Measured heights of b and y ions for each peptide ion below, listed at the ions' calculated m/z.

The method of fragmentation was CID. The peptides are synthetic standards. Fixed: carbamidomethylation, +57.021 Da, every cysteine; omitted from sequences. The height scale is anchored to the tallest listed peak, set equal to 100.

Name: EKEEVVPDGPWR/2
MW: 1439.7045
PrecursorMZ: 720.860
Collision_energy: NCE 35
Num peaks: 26
258.14 4 b2+
361.20 1 y2+
364.18 1 y6++
387.19 5 b3+
406.21 1 b7++
458.25 2 y3+
463.25 1 y8++
492.24 1 b9++
515.27 100 y4+
516.23 22 b4+
592.29 1 y10++
615.30 9 b5+
630.30 3 y5+
656.34 6 y11++
714.37 10 b6+
727.35 55 y6+
811.42 1 b7+
826.42 44 y7+
925.49 16 y8+
926.45 35 b8+
983.47 1 b9+
1054.53 11 y9+
1080.52 1 b10+
1183.57 17 y10+
1266.60 1 b11+
1311.67 1 y11+

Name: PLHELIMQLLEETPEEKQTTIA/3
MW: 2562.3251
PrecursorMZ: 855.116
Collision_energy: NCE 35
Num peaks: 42
304.19 2 y3+
331.20 1 y6++
348.20 1 b3+
352.21 1 b6++
405.23 1 y4+
477.25 1 b4+
481.76 3 b8++
508.77 6 y9++
533.29 1 y5+
538.30 11 b9++
559.29 1 y10++
590.33 2 b5+
594.84 13 b10++
623.81 2 y11++
659.37 9 b11++
661.39 3 y6+
688.33 3 y12++
703.41 8 b6+
723.89 26 b12++
774.41 66 b13++
790.43 6 y7+
801.42 3 y14++
822.94 3 b14++
834.45 12 b7+
865.45 1 y15++
887.46 7 b15++
919.47 1 y8+
930.97 2 y16++
962.51 3 b8+
987.51 1 y17++
1016.53 44 y9+
1075.60 2 b9+
1108.57 1 y19++
1117.57 8 y10+
1177.10 2 y20++
1181.10 100 b20++
1188.68 3 b10+
1246.62 2 y11+
1317.72 2 b11+
1375.66 2 y12+
1446.77 4 b12+
1547.81 4 b13+

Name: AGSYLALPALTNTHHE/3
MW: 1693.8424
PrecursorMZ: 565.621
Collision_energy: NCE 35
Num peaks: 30
216.10 2 b3+
262.12 1 y4++
285.12 1 y2+
319.14 1 y5++
369.66 2 y6++
379.16 4 b4+
422.18 1 y3+
426.20 1 y7++
461.72 1 y8++
492.25 19 b5+
523.23 22 y4+
566.79 2 y10++
602.31 100 y11++
637.27 2 y5+
658.85 69 y12++
676.37 2 b7+
705.87 1 b14++
738.32 6 y6+
740.38 43 y13++
773.42 2 b8+
774.40 5 b15++
783.90 43 y14++
812.41 13 y15++
844.46 1 b9+
851.40 1 y7+
922.44 1 y8+
957.54 1 b10+
1019.49 3 y9+
1132.57 1 y10+
1203.61 1 y11+

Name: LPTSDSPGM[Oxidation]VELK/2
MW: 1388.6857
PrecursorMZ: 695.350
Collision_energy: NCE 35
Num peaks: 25
211.14 2 b2+
260.20 9 y2+
312.19 4 b3+
389.24 5 y3+
395.21 1 y7++
399.22 4 b4+
438.73 3 y8++
488.31 9 y4+
496.24 5 y9++
514.25 25 b5+
590.28 6 y11++
601.28 15 b6+
635.34 1 y5+
638.81 100 y12++
755.36 1 b8+
789.42 48 y7+
876.45 48 y8+
902.39 5 b9+
991.48 22 y9+
1001.46 6 b10+
1078.51 27 y10+
1130.50 21 b11+
1179.56 30 y11+
1243.59 10 b12+
1276.61 2 y12+

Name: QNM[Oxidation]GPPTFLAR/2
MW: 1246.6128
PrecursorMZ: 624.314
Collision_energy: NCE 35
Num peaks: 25
175.12 1 y1+
243.11 8 b2+
246.16 39 y2+
304.18 1 y5++
352.71 3 y6++
359.24 48 y3+
390.14 12 b3+
401.23 37 y7++
429.75 36 y8++
447.17 11 b4+
503.26 40 y9++
506.31 49 y4+
544.22 4 b5+
560.28 12 y10++
607.36 85 y5+
641.27 4 b6+
704.41 31 y6+
742.32 3 b7+
801.46 88 y7+
858.48 100 y8+
889.39 5 b8+
1002.47 5 b9+
1005.52 24 y9+
1073.51 10 b10+
1119.56 2 y10+

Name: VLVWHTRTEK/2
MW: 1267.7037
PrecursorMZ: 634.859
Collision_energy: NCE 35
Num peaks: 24
213.16 22 b2+
276.16 5 y2+
312.23 15 b3+
318.19 1 b5++
368.71 3 b6++
377.20 16 y3+
386.21 9 y6++
446.76 5 b7++
479.25 42 y7++
497.29 5 b8++
498.31 14 b4+
528.78 100 y8++
533.30 15 y4+
561.81 50 b9++
585.32 32 y9++
634.35 1 y5+
736.41 10 b6+
771.41 74 y6+
892.52 11 b7+
957.49 58 y7+
993.56 10 b8+
1056.56 21 y8+
1122.61 18 b9+
1169.64 1 y9+

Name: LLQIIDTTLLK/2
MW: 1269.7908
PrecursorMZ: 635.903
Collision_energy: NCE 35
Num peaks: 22
227.18 17 b2+
260.20 10 y2+
288.19 1 y5++
355.23 54 b3+
373.28 12 y3+
402.25 6 y7++
468.32 40 b4+
474.33 14 y4+
522.82 87 y9++
575.38 18 y5+
579.36 13 y10++
581.40 38 b5+
690.40 67 y6+
696.43 11 b6+
797.48 8 b7+
803.49 100 y7+
898.52 11 b8+
916.57 80 y8+
1011.61 9 b9+
1044.63 49 y9+
1124.69 19 b10+
1157.71 2 y10+

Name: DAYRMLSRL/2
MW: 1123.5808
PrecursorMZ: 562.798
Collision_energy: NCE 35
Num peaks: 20
187.07 1 b2+
288.20 1 y2+
310.18 1 y5++
319.14 1 b5++
350.13 1 b3+
375.24 2 y3+
388.23 1 y6++
419.20 1 b7++
469.77 1 y7++
488.32 4 y4+
497.25 8 b8++
505.28 42 y8++
506.24 100 b4+
619.36 5 y5+
637.28 1 b5+
750.36 3 b6+
775.46 1 y6+
837.39 2 b7+
938.52 1 y7+
993.49 1 b8+

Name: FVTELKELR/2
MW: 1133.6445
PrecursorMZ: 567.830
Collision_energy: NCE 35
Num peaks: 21
175.12 4 y1+
247.14 12 b2+
273.17 1 y4++
288.20 53 y2+
329.72 9 y5++
348.19 5 b3+
394.24 2 y6++
417.25 19 y3+
424.23 1 b7++
444.76 100 y7++
477.23 6 b4+
494.30 18 y8++
545.34 39 y4+
590.32 5 b5+
658.42 28 y5+
718.41 4 b6+
787.47 18 y6+
847.46 45 b7+
888.51 74 y7+
960.54 5 b8+
987.58 2 y8+

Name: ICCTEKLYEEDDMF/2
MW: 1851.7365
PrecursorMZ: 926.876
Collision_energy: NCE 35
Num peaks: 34
274.12 1 b2+
297.13 3 y2+
412.15 2 y3+
434.15 2 b3+
453.21 1 b7++
527.18 3 y4+
534.75 1 b8++
535.20 1 b4+
595.26 1 y9++
599.27 1 b9++
656.22 8 y5+
663.79 4 b10++
664.24 8 b5+
710.30 1 y11++
721.30 5 b11++
778.82 100 b12++
785.27 14 y6+
790.32 5 y12++
792.34 7 b6+
844.34 39 b13++
870.33 4 y13++
905.42 23 b7+
948.33 9 y7+
1061.41 4 y8+
1068.49 34 b8+
1189.51 4 y9+
1197.53 24 b9+
1318.55 1 y10+
1326.57 17 b10+
1419.60 2 y11+
1441.60 6 b11+
1556.62 10 b12+
1579.63 5 y12+
1687.66 1 b13+

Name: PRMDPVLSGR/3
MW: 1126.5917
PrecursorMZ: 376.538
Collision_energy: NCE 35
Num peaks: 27
127.58 1 b2++
160.09 1 y3++
175.12 2 y1+
193.10 1 b3++
216.63 17 y4++
232.14 8 y2+
250.62 26 b4++
254.16 1 b2+
266.17 1 y5++
299.14 17 b5++
314.69 8 y6++
319.17 41 y3+
348.68 66 b6++
372.21 1 y7++
385.20 1 b3+
405.22 40 b7++
432.26 100 y4+
437.73 1 y8++
448.74 9 b8++
477.25 1 b9++
500.23 8 b4+
531.32 2 y5+
597.28 23 b5+
628.38 7 y6+
696.35 15 b6+
743.40 1 y7+
809.43 1 b7+

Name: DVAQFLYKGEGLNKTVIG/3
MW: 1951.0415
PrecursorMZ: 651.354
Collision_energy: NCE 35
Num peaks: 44
189.12 2 y2+
215.10 1 b2+
259.17 1 y5++
286.14 1 b3+
288.19 1 y3+
316.19 1 y6++
372.73 1 y7++
389.24 1 y4+
401.25 1 y8++
414.20 1 b4+
465.77 1 y9++
483.26 1 b8++
494.28 1 y10++
511.77 1 b9++
517.33 1 y5+
558.32 2 y11++
561.27 3 b5+
576.29 3 b10++
604.80 3 b11++
631.38 6 y6+
639.86 4 y12++
661.34 3 b12++
674.35 2 b6+
696.40 5 y13++
718.36 2 b13++
744.46 1 y7+
769.93 10 y14++
782.41 3 b14++
801.48 3 y8+
832.94 11 b15++
833.96 5 y15++
837.41 2 b7+
869.48 15 y16++
882.47 100 b16++
930.53 1 y9+
939.01 4 b17++
965.51 1 b8+
987.55 1 y10+
1022.53 1 b9+
1115.64 1 y11+
1151.57 1 b10+
1208.59 1 b11+
1321.68 1 b12+
1435.72 1 b13+

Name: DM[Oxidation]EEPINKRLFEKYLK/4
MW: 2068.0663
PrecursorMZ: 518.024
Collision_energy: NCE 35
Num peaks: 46
147.11 1 y1+
212.13 1 y3++
227.47 1 y5+++
260.20 2 y2+
263.07 10 b2+
276.18 1 y4++
276.49 1 y6+++
314.19 1 y7+++
340.70 1 y5++
366.22 1 y8+++
377.18 1 b9+++
392.11 2 b3+
408.92 1 y9+++
414.24 1 y6++
414.88 1 b10+++
423.26 2 y3+
446.93 1 y10+++
463.90 1 b11+++
470.78 1 y7++
484.63 4 y11+++
487.22 6 b8++
516.98 1 y12+++
521.15 1 b4+
548.83 2 y8++
551.36 2 y4+
559.99 15 y13+++
565.27 1 b9++
603.01 100 y14+++
618.21 4 b5+
621.81 1 b10++
652.02 4 y15+++
669.90 15 y10++
680.40 1 y5+
695.35 1 b11++
726.44 3 y11++
759.87 1 b12++
774.97 5 y12++
823.91 2 b13++
827.47 1 y6+
839.49 1 y13++
845.33 1 b7+
905.45 1 b14++
940.55 1 y7+
973.43 1 b8+
977.53 1 y15++
1096.65 1 y8+

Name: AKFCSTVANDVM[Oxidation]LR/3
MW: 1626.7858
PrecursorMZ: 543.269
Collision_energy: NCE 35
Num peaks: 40
175.12 7 y1+
200.14 11 b2+
218.12 1 y3++
254.12 1 b4++
267.66 8 y4++
288.20 23 y2+
297.64 1 b5++
325.17 5 y5++
347.21 1 b3+
348.16 4 b6++
382.19 50 y6++
397.70 31 b7++
417.71 75 y7++
433.22 29 b8++
435.24 76 y3+
467.24 85 y8++
490.24 38 b9++
507.24 32 b4+
517.77 12 y9++
534.31 100 y4+
547.75 13 b10++
561.28 11 y10++
594.27 9 b5+
597.28 15 b11++
641.30 2 y11++
649.33 45 y5+
670.80 11 b12++
695.32 20 b6+
714.83 9 y12++
727.34 12 b13++
763.38 77 y6+
794.39 58 b7+
834.41 28 y7+
865.42 36 b8+
933.48 3 y8+
979.47 4 b9+
1034.53 1 y9+
1094.49 4 b10+
1121.56 1 y10+
1193.56 1 b11+